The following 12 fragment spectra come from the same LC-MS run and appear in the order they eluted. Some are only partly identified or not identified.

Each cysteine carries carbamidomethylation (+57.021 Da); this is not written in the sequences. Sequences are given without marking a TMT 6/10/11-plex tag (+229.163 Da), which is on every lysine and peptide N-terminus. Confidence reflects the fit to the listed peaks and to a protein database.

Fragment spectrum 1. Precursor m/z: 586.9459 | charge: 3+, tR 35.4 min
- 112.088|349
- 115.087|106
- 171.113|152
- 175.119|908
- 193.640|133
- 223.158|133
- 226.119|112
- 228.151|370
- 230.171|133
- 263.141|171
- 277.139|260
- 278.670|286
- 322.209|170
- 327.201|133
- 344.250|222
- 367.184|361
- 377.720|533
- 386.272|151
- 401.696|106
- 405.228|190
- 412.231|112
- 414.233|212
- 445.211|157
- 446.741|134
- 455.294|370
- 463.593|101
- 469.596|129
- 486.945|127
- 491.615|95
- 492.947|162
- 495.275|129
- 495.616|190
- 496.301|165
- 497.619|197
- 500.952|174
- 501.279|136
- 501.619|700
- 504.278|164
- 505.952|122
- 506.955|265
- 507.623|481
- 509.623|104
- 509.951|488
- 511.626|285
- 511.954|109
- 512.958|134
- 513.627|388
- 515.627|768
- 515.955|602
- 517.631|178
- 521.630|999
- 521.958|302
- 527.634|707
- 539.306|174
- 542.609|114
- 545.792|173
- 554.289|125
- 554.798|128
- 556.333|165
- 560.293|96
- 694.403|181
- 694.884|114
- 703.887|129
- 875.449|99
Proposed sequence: RS(+79.97)PTSS(+79.97)PTPQRR [70%]; alternatively RS(+79.97)PTSSPT(+79.97)PQRR [25%]
Too few site-determining ions to place the modification firmly.
Source protein: Dynamin-1 (Dnm1, P39053)
Interpreted peaks, assuming the first:
m/z 112.088: imm R-NH3
m/z 175.119: y1+
m/z 193.640: b1++
m/z 228.151: b2-H3PO4++
m/z 230.171: cleaved tag
m/z 277.139: b2++
m/z 278.670: y4++
m/z 327.201: b4-H3PO4++
m/z 367.184: b4-H2O++
m/z 377.720: y6++
m/z 386.272: b1+
m/z 412.231: y7-H3PO4++
m/z 455.294: b2-H3PO4+
m/z 539.306: y4-NH3+
m/z 554.289: precursor-H3PO4+++
m/z 554.798: y10-H3PO4++
m/z 556.333: y4+

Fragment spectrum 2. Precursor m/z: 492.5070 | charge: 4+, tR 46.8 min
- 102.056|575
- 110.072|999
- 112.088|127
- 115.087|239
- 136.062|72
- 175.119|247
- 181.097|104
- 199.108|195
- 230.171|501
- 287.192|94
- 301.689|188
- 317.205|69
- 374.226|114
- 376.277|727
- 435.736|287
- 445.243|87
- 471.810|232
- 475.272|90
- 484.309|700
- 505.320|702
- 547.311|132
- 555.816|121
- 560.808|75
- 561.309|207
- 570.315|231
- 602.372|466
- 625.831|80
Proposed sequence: GSTS(+79.97)STRLHEPEK [40%]; alternatively GSTSS(+79.97)TRLHEPEK [35%]; alternatively GSTSST(+79.97)RLHEPEK [20%]
Too few site-determining ions to place the modification firmly.
Interpreted peaks, assuming the first:
m/z 102.056: imm E
m/z 110.072: imm H
m/z 112.088: imm R-NH3
m/z 230.171: cleaved tag
m/z 287.192: b1+
m/z 301.689: y3++
m/z 374.226: b2+
m/z 376.277: y1+
m/z 475.272: b3+
m/z 505.320: y2+
m/z 602.372: y3+

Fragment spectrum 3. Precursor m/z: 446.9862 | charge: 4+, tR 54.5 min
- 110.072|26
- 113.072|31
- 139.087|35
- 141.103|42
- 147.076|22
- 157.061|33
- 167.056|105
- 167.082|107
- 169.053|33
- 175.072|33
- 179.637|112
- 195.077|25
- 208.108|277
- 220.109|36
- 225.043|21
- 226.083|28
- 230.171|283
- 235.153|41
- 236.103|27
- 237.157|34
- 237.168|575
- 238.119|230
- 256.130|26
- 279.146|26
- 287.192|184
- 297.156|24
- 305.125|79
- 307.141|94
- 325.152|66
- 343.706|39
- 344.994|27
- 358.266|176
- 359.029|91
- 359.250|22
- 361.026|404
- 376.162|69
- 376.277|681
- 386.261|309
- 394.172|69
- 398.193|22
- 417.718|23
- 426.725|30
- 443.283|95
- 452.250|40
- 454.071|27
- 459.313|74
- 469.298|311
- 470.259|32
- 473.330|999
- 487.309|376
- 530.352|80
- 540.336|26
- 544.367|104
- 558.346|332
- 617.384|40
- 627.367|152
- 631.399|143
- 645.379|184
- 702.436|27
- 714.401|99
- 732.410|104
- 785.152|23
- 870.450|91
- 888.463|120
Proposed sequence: GVTASSSS(+79.97)PASAPK [75%]; alternatively GVTASSS(+79.97)SPASAPK [20%]
Too few site-determining ions to place the modification firmly.
Source protein: Neural cell adhesion molecule 1 (Ncam1, P13595)
Interpreted peaks, assuming the first:
m/z 147.076: int. SS-CO
m/z 157.061: int. SS-H2O
m/z 175.072: int. SS
m/z 230.171: cleaved tag
m/z 237.168: y2++
m/z 238.119: int. PAS-H2O
m/z 256.130: int. PAS
m/z 287.192: b1+
m/z 358.266: a2+
m/z 359.250: y1-NH3+
m/z 376.277: y1+
m/z 386.261: b2+
m/z 459.313: a3+
m/z 469.298: b3-H2O+
m/z 473.330: y2+
m/z 487.309: b3+
m/z 530.352: a4+
m/z 540.336: b4-H2O+
m/z 544.367: y3+
m/z 558.346: b4+
m/z 617.384: a5+
m/z 627.367: b5-H2O+
m/z 631.399: y4+
m/z 645.379: b5+
m/z 702.436: y5+
m/z 714.401: b6-H2O+
m/z 732.410: b6+
m/z 888.463: b8-H3PO4+

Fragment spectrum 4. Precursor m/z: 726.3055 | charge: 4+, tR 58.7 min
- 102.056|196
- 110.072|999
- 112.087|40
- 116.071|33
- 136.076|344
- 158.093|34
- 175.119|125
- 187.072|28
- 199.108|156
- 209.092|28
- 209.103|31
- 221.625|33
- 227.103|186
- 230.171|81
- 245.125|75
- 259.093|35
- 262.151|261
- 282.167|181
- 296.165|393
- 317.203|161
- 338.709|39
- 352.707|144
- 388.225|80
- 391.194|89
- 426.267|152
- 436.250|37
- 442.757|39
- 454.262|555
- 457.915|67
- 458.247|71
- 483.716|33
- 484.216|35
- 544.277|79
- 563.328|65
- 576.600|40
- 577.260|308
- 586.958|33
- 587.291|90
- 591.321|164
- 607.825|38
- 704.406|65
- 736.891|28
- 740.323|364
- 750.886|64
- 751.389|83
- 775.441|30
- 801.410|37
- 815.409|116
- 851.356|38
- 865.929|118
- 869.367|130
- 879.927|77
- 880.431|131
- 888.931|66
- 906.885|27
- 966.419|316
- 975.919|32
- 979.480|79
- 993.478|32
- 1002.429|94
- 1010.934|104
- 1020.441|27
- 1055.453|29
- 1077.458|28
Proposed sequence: SHHLAHY(+79.97)RAS(+79.97)EEEPEYGEESR [99%]
Calculated mass: 2901.1959 Da
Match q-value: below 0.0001
Source protein: Secretogranin-1 (Chgb, P16014)
Interpreted peaks:
m/z 102.056: imm E
m/z 110.072: imm H
m/z 112.087: imm R-NH3
m/z 136.076: imm Y
m/z 158.093: y1-NH3+
m/z 175.119: y1+
m/z 187.072: int. GE
m/z 199.108: int. EP-CO
m/z 209.092: int. EP-H2O
m/z 209.103: int. AH
m/z 227.103: int. EP
m/z 230.171: cleaved tag
m/z 245.125: y2-NH3+
m/z 259.093: int. EE
m/z 262.151: y2+
m/z 296.165: b3++
m/z 317.203: b1+
m/z 352.707: b4++
m/z 388.225: b5++
m/z 391.194: y3+
m/z 426.267: a2+
m/z 436.250: b2-H2O+
m/z 454.262: b2+
m/z 483.716: y8++
m/z 484.216: y8++ M+1
m/z 563.328: a3+
m/z 577.260: y5+
m/z 591.321: b3+
m/z 704.406: b4+
m/z 740.323: y6+
m/z 775.441: b5+
m/z 851.356: y7-H2O+
m/z 869.367: y7+
m/z 966.419: y8+
m/z 1077.458: y9-H2O+

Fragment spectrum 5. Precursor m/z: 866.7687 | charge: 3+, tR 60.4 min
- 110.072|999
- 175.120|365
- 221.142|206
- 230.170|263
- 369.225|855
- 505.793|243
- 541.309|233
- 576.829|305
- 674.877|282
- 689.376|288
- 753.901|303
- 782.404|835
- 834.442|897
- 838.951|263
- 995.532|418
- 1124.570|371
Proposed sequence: YRPLHNAASHEGLAATSGS(+79.97)PPR [70%]; alternatively YRPLHNAASHEGLAATS(+79.97)GSPPR [10%]; alternatively YRPLHNAASHEGLAAT(+79.97)SGSPPR [5%]
Too few site-determining ions to place the modification firmly.
Source protein: Sterile alpha motif domain-containing protein 14 (Samd14, Q8K070)
Interpreted peaks, assuming the first:
m/z 110.072: imm H
m/z 175.120: y1+
m/z 230.170: cleaved tag
m/z 369.225: y3+
m/z 505.793: b6++
m/z 541.309: b7++
m/z 576.829: b8++
m/z 995.532: y11-H3PO4+
m/z 1124.570: y12-H3PO4+

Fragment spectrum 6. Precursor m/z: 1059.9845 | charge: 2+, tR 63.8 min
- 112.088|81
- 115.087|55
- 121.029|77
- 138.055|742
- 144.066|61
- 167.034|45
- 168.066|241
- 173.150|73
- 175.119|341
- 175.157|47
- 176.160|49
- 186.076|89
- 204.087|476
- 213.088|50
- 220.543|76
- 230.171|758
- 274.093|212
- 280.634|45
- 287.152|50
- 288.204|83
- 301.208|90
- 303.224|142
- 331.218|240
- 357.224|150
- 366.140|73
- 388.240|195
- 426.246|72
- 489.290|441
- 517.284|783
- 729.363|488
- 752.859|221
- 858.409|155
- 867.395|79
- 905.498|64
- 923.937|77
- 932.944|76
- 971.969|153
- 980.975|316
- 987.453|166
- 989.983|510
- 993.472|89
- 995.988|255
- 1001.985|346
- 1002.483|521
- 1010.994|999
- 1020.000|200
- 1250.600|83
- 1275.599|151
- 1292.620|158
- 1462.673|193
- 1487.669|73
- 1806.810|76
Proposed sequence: TGEPDEEEGTFRSS(+79.97)IR [80%]; alternatively TGEPDEEEGTFRS(+79.97)SIR [10%]; alternatively TGEPDEEEGT(+79.97)FRSSIR [5%]
Too few site-determining ions to place the modification firmly.
Source protein: Phospholemman (Fxyd1, Q9Z239)
Interpreted peaks, assuming the first:
m/z 112.088: imm R-NH3
m/z 175.119: y1+
m/z 213.088: int. PD
m/z 230.171: cleaved tag
m/z 288.204: y2+
m/z 303.224: a1+
m/z 331.218: b1+
m/z 357.224: y3-H3PO4+
m/z 388.240: b2+
m/z 489.290: a3+
m/z 517.284: b3+
m/z 729.363: b5+
m/z 752.859: y13-H3PO4++
m/z 858.409: b6+
m/z 867.395: b14-H3PO4++
m/z 905.498: y8-H3PO4+
m/z 923.937: b15-H3PO4++
m/z 987.453: b7+
m/z 1010.994: precursor-H3PO4++
m/z 1292.620: y11-H3PO4+

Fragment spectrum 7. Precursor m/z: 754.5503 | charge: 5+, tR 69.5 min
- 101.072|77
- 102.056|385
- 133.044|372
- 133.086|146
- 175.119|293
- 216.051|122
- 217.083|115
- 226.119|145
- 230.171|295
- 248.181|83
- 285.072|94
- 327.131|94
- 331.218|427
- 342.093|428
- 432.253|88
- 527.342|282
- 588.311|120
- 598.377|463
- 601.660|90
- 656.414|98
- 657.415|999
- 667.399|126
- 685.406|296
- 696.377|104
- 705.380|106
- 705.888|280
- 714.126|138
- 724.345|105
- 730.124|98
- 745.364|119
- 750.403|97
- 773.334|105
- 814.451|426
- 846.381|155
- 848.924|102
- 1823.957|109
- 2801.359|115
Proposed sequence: TPVASECTQTDGAEEVAGSCPQTTTHS(+79.97)PPSK [85%]
Calculated mass: 3767.7061 Da
Source protein: Ubiquitin carboxyl-terminal hydrolase BAP1 (Bap1, Q99PU7)
Interpreted peaks:
m/z 101.072: imm Q
m/z 102.056: imm E
m/z 133.044: imm C(cam)
m/z 217.083: int. SE
m/z 226.119: int. PQ
m/z 230.171: cleaved tag
m/z 331.218: b1+
m/z 432.253: y6-H3PO4++
m/z 527.342: b3+
m/z 598.377: b4+
m/z 657.415: y4+
m/z 667.399: b5-H2O+
m/z 685.406: b5+
m/z 696.377: y11-H3PO4++
m/z 745.364: y11++
m/z 814.451: b6+

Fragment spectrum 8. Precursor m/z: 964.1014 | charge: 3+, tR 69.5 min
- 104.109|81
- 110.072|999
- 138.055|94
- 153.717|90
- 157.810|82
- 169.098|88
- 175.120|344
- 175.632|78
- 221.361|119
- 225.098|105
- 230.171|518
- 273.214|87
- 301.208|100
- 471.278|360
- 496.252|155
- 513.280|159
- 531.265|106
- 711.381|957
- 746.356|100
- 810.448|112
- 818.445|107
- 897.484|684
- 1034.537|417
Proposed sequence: ATS(+79.97)PSSSVSGDFDDGHHSVPTPGPSR [70%]; alternatively AT(+79.97)SPSSSVSGDFDDGHHSVPTPGPSR [5%]
Too few site-determining ions to place the modification firmly.
Interpreted peaks, assuming the first:
m/z 110.072: imm H
m/z 175.120: y1+
m/z 225.098: int. HS
m/z 230.171: cleaved tag
m/z 273.214: a1+
m/z 301.208: b1+
m/z 471.278: b3-H3PO4+
m/z 496.252: y5-NH3+
m/z 513.280: y5+
m/z 711.381: y7+
m/z 810.448: y8+
m/z 897.484: y9+
m/z 1034.537: y10+

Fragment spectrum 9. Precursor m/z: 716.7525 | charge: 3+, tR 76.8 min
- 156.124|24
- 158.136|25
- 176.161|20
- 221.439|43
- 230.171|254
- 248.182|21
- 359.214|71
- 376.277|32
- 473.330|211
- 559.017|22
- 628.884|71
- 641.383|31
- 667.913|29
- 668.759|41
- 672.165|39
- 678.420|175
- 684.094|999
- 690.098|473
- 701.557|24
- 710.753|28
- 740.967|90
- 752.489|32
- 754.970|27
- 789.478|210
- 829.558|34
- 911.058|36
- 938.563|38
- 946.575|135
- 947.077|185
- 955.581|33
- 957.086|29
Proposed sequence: EIKPSERPLS(+79.97)PK [98%]
Calculated mass: 2147.2324 Da
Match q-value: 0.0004
Source protein: Rho guanine nucleotide exchange factor 6 (Arhgef6, Q8K4I3)
Interpreted peaks:
m/z 230.171: cleaved tag
m/z 359.214: b1+
m/z 376.277: y1+
m/z 473.330: y2+
m/z 641.383: b7-NH3++
m/z 684.094: precursor-H3PO4+++
m/z 710.753: precursor-H2O+++
m/z 752.489: y5-H3PO4+
m/z 754.970: b9++
m/z 789.478: b10-H3PO4++
m/z 829.558: b3+

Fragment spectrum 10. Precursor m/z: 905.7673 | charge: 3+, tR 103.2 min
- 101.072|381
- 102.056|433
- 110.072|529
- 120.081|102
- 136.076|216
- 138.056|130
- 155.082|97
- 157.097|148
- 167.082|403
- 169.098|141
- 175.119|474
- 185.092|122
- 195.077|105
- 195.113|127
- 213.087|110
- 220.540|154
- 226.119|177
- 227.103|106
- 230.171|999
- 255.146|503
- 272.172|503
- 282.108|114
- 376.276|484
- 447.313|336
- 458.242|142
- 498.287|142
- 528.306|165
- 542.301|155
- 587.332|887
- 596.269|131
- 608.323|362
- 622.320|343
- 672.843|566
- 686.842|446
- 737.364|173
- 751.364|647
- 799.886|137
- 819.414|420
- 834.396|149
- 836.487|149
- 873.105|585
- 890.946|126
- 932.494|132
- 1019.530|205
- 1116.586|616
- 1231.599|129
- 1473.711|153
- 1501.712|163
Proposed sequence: ERPQLTECEEPSIYS(+79.97)PAFPR [98%]
Calculated mass: 2714.2614 Da
Source protein: Membrane-associated phosphatidylinositol transfer protein 1 (Pitpnm1, O35954)
Interpreted peaks:
m/z 101.072: imm Q
m/z 102.056: imm E
m/z 120.081: imm F
m/z 136.076: imm Y
m/z 157.097: int. PS-CO
m/z 167.082: int. PS-H2O
m/z 169.098: int. PA
m/z 175.119: y1+
m/z 185.092: int. PS
m/z 226.119: int. PQ
m/z 227.103: int. EP
m/z 230.171: cleaved tag
m/z 255.146: y2-NH3+
m/z 272.172: y2+
m/z 498.287: b2-NH3+
m/z 542.301: b7++
m/z 587.332: y5+
m/z 622.320: b8++
m/z 686.842: b9++
m/z 751.364: b10++
m/z 799.886: b11++
m/z 819.414: y7-H3PO4+
m/z 834.396: b12-H2O++
m/z 836.487: b5-NH3+
m/z 873.105: precursor-H3PO4+++
m/z 890.946: b13-H2O++
m/z 932.494: y8-H3PO4+
m/z 1019.530: y9-H3PO4+
m/z 1116.586: y10-H3PO4+
m/z 1501.712: b10+

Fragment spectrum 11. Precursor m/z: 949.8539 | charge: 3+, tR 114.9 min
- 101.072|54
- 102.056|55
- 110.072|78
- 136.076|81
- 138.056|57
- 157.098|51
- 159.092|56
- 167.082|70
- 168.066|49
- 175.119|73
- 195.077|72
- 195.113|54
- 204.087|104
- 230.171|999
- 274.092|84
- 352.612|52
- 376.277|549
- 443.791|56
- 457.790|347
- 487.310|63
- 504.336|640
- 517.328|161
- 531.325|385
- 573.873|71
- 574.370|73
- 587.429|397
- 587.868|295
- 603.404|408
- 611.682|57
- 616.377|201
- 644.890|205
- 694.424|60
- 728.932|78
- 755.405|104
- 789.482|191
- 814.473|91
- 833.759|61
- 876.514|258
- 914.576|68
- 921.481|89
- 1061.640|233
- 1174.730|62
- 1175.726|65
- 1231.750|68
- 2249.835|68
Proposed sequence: KPTEFIGGVS(+79.97)STTQSWVQK [75%]; alternatively KPTEFIGGVSS(+79.97)TTQSWVQK [10%]; alternatively KPTEFIGGVSST(+79.97)TQSWVQK [5%]; alternatively KPTEFIGGVSSTT(+79.97)QSWVQK [5%]
Too few site-determining ions to place the modification firmly.
Source protein: Band 4.1-like protein 3 (Epb41l3, Q9WV92)
Interpreted peaks, assuming the first:
m/z 101.072: imm Q
m/z 102.056: imm E
m/z 157.098: int. GV
m/z 159.092: imm W
m/z 230.171: cleaved tag
m/z 376.277: y1+
m/z 457.790: b4++
m/z 487.310: y2-NH3+
m/z 504.336: y2+
m/z 531.325: b5++
m/z 587.429: b1+
m/z 587.868: b6++
m/z 603.404: y3+
m/z 616.377: b7++
m/z 644.890: b8++
m/z 694.424: b9++
m/z 728.932: b10-H3PO4++
m/z 789.482: y4+
m/z 876.514: y5+
m/z 914.576: b4+
m/z 1061.640: b5+
m/z 1174.730: b6+
m/z 1175.726: b6+ M+1
m/z 1231.750: b7+

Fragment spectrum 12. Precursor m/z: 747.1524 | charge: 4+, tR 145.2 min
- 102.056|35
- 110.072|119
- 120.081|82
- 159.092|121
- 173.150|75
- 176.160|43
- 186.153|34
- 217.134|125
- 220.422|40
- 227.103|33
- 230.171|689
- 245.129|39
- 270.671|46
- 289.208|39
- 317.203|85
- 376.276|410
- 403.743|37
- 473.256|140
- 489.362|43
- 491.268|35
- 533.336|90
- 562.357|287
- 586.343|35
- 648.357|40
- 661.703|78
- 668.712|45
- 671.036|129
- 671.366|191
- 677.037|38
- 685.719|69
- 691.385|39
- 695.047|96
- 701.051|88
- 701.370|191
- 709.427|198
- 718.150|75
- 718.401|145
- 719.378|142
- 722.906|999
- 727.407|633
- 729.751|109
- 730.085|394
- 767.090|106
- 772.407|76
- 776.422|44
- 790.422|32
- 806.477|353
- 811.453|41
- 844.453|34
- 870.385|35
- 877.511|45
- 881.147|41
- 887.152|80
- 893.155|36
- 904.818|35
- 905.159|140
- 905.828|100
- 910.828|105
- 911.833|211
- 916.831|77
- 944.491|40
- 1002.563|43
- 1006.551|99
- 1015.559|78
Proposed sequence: SS(+79.97)SLDALGPARKEEEAPFWK [50%]; alternatively SSS(+79.97)LDALGPARKEEEAPFWK [45%]
Too few site-determining ions to place the modification firmly.
Source protein: Uncharacterized protein C1orf198 homolog (Q8C3W1)
Interpreted peaks, assuming the first:
m/z 102.056: imm E
m/z 120.081: imm F
m/z 159.092: imm W
m/z 230.171: cleaved tag
m/z 289.208: a1+
m/z 317.203: b1+
m/z 376.276: y1+
m/z 403.743: y4++
m/z 473.256: b3-H3PO4+
m/z 562.357: y2+
m/z 586.343: b4-H3PO4+
m/z 701.370: b5-H3PO4+
m/z 709.427: y3+
m/z 729.751: y15+++
m/z 772.407: b6-H3PO4+
m/z 806.477: y4+
m/z 811.453: y9++
m/z 870.385: b6+
m/z 877.511: y5+
m/z 1006.551: y6+

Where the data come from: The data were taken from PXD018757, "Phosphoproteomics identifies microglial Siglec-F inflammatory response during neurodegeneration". The sample analysed here came from Mus musculus. Recorded for this sample: method: TMT labelled, phosphopeptide enrichment, LC-MS/MS. The proteins underwent trypsin digestion. The peptide ions were fragmented by HCD.